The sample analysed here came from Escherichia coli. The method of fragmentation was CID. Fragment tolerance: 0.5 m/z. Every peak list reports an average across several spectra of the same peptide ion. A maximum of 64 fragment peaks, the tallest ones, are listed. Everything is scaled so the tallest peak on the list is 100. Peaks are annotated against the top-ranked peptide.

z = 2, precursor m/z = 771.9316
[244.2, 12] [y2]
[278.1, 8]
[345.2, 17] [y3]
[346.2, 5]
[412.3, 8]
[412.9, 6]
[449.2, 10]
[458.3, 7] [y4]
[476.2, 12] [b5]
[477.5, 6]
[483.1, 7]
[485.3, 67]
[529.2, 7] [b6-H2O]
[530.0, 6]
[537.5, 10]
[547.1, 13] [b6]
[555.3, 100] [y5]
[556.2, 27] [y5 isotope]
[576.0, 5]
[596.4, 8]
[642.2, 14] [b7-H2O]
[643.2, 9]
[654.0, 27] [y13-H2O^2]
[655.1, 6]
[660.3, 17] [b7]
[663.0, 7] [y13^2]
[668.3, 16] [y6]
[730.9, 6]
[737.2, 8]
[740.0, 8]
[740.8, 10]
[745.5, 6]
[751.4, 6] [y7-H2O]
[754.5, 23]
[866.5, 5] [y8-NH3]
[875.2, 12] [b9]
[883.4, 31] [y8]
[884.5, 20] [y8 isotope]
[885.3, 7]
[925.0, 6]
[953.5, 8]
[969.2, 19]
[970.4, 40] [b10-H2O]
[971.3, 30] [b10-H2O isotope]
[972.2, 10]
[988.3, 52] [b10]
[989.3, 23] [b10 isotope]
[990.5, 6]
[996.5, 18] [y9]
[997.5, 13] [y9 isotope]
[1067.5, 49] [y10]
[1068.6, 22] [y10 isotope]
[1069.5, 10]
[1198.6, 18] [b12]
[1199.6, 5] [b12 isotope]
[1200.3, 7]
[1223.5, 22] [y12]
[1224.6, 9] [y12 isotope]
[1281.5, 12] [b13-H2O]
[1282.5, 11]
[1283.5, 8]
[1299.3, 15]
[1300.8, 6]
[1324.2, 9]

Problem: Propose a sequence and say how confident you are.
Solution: M(ox)ATGVAINTLPLTPK [0.99]

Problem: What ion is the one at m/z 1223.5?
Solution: Peak m/z 1223.5 -> y12: the last 12 residues (GVAINTLPLTPK), charge 1+.

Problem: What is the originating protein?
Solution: Putative xanthine dehydrogenase molybdenum-binding subunit XdhA (xdhA, Q46799), residues 726 to 740.

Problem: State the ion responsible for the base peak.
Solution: The peak at m/z 555.3 belongs to y5, i.e. the last 5 residues (PLTPK), charge 1+.

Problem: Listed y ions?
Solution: y2, y3, y4, y5, y6, y8, y9, y10, y12 and y13.